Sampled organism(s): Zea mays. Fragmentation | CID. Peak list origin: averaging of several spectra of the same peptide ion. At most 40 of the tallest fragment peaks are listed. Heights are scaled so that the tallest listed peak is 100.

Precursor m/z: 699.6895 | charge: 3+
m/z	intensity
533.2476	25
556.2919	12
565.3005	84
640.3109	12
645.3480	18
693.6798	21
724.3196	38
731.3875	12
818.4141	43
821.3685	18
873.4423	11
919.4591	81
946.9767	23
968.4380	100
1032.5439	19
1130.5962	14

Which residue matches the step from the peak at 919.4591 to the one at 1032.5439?
The gap is 113.0848, which matches leucine or isoleucine (L/I), residue mass 113.0841.

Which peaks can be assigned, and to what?
533.25	b9++
556.29	y10-H2O++
565.30	y10++
640.31	b11++
693.68	precursor-H2O+++
724.32	b6+
731.39	y6+
818.41	y7+
821.37	b7+
873.44	y15++
919.46	y8+
946.98	y16++
968.44	b8+
1032.54	y9+

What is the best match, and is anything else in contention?
GFFDKEPFPLTSNDLIEK
Conf.: 99%

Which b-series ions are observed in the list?
b6, b7, b8, b9 and b11.